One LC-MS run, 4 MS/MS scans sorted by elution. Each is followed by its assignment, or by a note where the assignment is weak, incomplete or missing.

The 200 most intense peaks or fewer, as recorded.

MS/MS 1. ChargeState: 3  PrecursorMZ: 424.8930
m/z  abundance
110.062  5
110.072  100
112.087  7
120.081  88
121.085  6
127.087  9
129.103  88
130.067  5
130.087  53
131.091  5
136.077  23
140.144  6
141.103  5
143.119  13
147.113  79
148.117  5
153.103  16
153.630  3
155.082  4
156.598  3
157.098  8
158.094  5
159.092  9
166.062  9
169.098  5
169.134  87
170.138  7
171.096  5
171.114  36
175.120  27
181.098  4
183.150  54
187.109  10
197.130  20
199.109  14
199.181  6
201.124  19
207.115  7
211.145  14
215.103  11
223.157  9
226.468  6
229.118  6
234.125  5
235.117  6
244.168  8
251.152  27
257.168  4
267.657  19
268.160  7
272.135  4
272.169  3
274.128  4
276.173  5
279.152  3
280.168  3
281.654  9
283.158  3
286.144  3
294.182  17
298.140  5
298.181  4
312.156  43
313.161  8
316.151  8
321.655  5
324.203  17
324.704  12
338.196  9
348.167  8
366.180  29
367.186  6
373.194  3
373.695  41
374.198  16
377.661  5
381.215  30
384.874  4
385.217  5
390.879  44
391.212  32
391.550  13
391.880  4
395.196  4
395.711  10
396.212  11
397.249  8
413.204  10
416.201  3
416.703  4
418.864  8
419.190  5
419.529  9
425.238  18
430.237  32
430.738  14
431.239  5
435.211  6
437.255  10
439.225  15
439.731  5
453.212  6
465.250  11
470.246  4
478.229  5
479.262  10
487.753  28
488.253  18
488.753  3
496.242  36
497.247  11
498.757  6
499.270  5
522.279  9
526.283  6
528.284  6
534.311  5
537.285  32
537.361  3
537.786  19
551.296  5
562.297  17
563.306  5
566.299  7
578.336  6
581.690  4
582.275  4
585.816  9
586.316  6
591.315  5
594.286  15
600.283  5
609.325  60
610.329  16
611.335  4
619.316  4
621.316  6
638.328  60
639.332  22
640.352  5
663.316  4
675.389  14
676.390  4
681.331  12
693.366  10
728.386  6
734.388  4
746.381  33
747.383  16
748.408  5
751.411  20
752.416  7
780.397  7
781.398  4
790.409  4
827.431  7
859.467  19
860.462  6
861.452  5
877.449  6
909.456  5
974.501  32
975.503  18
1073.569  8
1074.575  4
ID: TPVDLHLDSFK via the M+1 peak (confidence 99%)
Marked peaks:
ion	m/z
immonium H	110.07
immonium F	120.08
y1-18	129.10
internal-PV-28	169.13
y1	147.11
y5	609.33
y1-17	130.09
y10^3	390.88
internal-PVD	312.16
y6^2	373.70
y4	496.24
a2	171.11
y6	746.38
y7^2	430.24
y10^3 M+1	391.21
y8	974.50
y9^2	537.29
y3	381.22
internal-DLH	366.18
y8^2	487.75
internal-LH	251.15
internal-PV	197.13
y7	859.47
y9^2 M+1	537.79
internal-DL-28	201.12
y8^2 M+1	488.25
y8 M+1	975.50
internal-PVDL	425.24
y2	294.18
internal-PVDLH	562.30
y5 M+1	610.33
y6^2 M+1	374.20
y6 M+1	747.38
b2	199.11
y7^2 M+1	430.74
y10^3 M+2	391.55
y4 M+1	497.25
internal-VDLH	465.25
internal-VD	215.10
internal-DLHL	479.26
b4	413.20
internal-VD-28	187.11
internal-LH-28	223.16
y10^2	585.82
y9	1073.57
internal-PVD M+1	313.16
internal-LDS	316.15
internal-PV-28 M+1	170.14
immonium F M+1	121.09
y9-18^2	528.28
internal-DLH M+1	367.19
y10^2 M+1	586.32
b5	526.28
internal-HLDS	453.21
internal-DL	229.12
y1-17 M+1	131.09
y2-18	276.17
y4-18	478.23
y7^2 M+2	431.24
y5-18	591.32
y1 M+1	148.12
internal-LDS-18	298.14
b3	298.18
b2-18	181.10
b4-18	395.20
y9 M+1	1074.58
y5 M+2	611.34
y8^2 M+2	488.75
b3-18	280.17

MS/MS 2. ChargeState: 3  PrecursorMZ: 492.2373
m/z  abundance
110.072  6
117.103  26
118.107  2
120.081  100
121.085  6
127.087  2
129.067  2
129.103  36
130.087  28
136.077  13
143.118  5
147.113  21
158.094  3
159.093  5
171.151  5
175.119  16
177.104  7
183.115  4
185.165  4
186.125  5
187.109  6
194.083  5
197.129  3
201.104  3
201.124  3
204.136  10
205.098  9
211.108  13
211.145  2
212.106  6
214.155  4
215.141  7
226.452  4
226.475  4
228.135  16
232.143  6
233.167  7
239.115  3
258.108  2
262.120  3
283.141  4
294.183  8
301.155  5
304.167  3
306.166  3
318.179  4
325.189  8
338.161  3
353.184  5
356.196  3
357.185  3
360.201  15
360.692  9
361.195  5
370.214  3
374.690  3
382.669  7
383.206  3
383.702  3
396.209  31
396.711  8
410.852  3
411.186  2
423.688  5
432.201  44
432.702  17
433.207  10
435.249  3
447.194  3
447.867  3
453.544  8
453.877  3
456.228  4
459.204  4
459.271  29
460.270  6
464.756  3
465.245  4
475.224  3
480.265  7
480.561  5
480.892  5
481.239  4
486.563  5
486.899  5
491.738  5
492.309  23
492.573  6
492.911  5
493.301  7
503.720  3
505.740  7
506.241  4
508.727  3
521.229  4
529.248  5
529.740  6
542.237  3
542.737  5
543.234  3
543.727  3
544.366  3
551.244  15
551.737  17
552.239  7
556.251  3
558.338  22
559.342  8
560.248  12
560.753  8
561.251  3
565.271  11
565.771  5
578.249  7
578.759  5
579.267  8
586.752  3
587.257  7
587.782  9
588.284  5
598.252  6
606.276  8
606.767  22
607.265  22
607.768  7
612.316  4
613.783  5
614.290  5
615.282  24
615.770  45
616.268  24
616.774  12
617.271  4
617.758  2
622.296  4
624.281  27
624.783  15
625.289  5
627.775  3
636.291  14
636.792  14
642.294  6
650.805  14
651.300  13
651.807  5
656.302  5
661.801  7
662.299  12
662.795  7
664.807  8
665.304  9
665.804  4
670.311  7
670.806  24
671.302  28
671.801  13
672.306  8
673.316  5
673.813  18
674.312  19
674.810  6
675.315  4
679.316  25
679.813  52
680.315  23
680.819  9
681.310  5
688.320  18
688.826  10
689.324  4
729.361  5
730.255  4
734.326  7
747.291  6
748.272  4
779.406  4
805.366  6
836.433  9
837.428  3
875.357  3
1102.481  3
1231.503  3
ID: VQQLLQDFFNGK with a calcium ion in place of two protons (+37.947 Da) (unlocalised) (confidence 90%)
Marked peaks:
ion	m/z
immonium F	120.08
y11-17^2	679.81
y10-17^2	615.77
y1-18	129.10
y1-17	130.09
y10^2	624.28
y11-18^2	679.32
y10-17^2 M+1	616.27
y10-18^2	615.28
y11-17^2 M+1	680.32
y1	147.11
y11^2	688.32
b2	228.14
y10^2 M+1	624.78
b2-17	211.11
y10-17^2 M+2	616.77
y11^2 M+1	688.83
y2	204.14
y11-17^2 M+2	680.82
y2-17	187.11
y6-18	747.29
immonium F M+1	121.09
p-17^3	486.56
y10^2 M+2	625.29
y3-17	301.16
p-17^3 M+1	486.90
y2-18	186.13
y4	465.25
y3	318.18
y5	612.32
y10-17^2 M+3	617.27
y6-17	748.27
y11^2 M+2	689.32
y9-17	1102.48
b3	356.20
y8^2	503.72

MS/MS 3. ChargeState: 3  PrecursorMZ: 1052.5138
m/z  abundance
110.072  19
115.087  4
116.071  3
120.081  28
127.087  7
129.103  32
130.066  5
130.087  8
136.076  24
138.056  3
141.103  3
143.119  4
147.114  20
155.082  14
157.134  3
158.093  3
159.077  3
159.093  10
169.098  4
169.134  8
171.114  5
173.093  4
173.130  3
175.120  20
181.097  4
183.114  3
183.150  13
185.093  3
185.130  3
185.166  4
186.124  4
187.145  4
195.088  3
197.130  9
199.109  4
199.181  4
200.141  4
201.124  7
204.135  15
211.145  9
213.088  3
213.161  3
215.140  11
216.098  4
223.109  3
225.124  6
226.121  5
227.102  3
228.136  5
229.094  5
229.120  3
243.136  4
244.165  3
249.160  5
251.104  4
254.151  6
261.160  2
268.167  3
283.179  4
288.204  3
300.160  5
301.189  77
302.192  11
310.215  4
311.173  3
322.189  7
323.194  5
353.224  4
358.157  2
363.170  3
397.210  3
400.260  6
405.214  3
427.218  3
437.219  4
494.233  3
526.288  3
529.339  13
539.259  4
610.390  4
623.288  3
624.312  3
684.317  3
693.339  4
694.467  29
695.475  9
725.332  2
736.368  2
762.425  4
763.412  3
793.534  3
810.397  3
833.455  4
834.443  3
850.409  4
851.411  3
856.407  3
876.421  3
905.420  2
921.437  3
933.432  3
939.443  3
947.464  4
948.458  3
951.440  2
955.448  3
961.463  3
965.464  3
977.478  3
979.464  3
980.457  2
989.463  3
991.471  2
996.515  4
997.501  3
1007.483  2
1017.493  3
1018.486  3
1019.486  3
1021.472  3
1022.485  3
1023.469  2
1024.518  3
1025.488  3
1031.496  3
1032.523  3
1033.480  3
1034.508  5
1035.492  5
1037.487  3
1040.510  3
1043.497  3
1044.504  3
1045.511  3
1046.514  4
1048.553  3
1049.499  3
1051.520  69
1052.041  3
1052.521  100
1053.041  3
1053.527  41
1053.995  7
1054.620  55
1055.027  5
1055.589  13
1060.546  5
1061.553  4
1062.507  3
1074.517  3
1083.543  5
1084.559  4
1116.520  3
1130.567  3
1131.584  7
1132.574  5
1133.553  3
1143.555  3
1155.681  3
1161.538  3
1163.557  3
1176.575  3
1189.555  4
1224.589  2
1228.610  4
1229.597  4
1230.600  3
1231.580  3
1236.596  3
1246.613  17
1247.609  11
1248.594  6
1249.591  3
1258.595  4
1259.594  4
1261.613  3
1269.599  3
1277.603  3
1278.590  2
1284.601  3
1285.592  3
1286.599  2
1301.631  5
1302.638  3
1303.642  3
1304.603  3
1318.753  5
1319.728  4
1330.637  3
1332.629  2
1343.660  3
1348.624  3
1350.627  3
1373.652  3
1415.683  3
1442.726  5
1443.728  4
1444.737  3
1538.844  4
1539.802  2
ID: GPLENLADHIADPVNNN[+0.9840]TWAFTTNFVPGK via the M+2 peak (confidence 40%); or GPLENLADHIADPVNN[+0.9840]NTWAFTTNFVPGK via the M+2 peak (confidence 25%); or GPLENLADHIADPVN[+0.9840]NNTWAFTTNFVPGK via the M+2 peak (confidence 20%)
Marked peaks for the leading candidate:
ion	m/z
y3	301.19
y1-18	129.10
immonium F	120.08
y1	147.11
immonium H	110.07
b12	1246.61
y2	204.14
b2	155.08
y3 M+1	302.19
b12 M+1	1247.61
immonium W	159.09
y1-17	130.09
a2	127.09
b11	1131.58
internal-HIA	322.19
y4	400.26
internal-VPG	254.15
b10	1060.55
b14	1442.73
b14 M+1	1443.73
y2-18	186.12
y3-18	283.18
b12-17	1229.60
b9	947.46
b10 M+1	1061.55
b12-18	1228.61
y7	762.43
internal-LADH	437.22
b3	268.17
b12-17 M+1	1230.60
internal-PVN	311.17
b8	810.40
b13	1343.66
internal-TNF	363.17
y15^2	856.41
b4	397.21
b5-17	494.23
b14 M+2	1444.74

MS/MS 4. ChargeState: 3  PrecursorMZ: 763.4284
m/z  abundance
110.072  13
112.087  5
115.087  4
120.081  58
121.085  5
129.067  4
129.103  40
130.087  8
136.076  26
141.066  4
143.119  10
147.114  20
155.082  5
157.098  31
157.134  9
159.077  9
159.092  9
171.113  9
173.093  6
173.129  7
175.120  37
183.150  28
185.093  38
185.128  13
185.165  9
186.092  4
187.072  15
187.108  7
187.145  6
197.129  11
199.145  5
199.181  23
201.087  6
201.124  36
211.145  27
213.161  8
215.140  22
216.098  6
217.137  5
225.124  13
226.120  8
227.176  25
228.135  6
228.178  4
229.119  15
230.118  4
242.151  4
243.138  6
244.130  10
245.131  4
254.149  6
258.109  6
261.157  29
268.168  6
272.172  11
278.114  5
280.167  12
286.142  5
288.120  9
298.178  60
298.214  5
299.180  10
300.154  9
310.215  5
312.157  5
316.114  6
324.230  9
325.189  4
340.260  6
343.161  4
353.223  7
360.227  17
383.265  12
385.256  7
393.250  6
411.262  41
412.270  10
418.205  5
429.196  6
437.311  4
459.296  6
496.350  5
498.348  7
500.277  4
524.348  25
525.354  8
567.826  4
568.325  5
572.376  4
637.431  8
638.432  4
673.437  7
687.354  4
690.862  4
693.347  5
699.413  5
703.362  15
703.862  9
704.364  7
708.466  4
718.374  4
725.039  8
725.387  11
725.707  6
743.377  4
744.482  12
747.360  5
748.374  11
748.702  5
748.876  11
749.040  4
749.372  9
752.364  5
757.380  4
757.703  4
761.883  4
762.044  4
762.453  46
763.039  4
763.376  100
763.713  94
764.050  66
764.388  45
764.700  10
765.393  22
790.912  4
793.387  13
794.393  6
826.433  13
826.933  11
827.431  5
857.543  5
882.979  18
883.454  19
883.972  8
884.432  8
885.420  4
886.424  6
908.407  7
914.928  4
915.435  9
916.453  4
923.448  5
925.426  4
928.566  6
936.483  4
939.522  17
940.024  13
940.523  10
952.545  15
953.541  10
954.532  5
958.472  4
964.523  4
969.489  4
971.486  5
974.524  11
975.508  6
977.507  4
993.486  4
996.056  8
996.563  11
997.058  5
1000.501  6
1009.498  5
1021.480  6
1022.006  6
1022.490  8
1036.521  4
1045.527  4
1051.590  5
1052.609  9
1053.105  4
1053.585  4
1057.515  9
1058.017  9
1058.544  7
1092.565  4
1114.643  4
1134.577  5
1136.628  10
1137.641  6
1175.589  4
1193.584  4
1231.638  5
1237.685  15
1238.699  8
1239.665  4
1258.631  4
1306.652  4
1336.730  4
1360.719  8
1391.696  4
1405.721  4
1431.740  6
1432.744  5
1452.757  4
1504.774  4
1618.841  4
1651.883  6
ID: SPLLIIAEDVTGEALATLVVNK with a sodium ion in place of a proton (+21.982 Da); the site is not settled (confidence 90%)
Marked peaks:
ion	m/z
b3	298.18
b4	411.26
y1-18	129.10
b2	185.09
a2	157.10
y2	261.16
b5	524.35
y1	147.11
y17^2	882.98
y18^2	939.52
y3	360.23
b9	952.55
y12	1237.69
y18^2 M+1	940.02
y16^2	826.43
b3-18	280.17
a4	383.27
y16^2 M+1	826.93
y19^2 M+1	996.56
y11	1136.63
y18^2 M+2	940.52
b3 M+1	299.18
b9 M+1	953.54
y2-17	244.13
internal-PLL	324.23
y20^2	1052.61
y19^2	996.06
y12 M+1	1238.70
y1-17	130.09
b6	637.43
b5 M+1	525.35
b13	1360.72
y6	673.44
y11 M+1	1137.64
internal-AED	316.11
y4	459.30
b14	1431.74
b4-18	393.25
internal-LLI	340.26
y16^2 M+2	827.43
internal-IIA	298.21
y8	857.54
a5	496.35
y19^2 M+2	997.06
b14 M+1	1432.74
y5	572.38
y15^2	790.91
y20^2 M+1	1053.11
internal-PLLI	437.31
b6 M+1	638.43
b7	708.47

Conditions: The protease used was trypsin. Fragment ions were generated by HCD.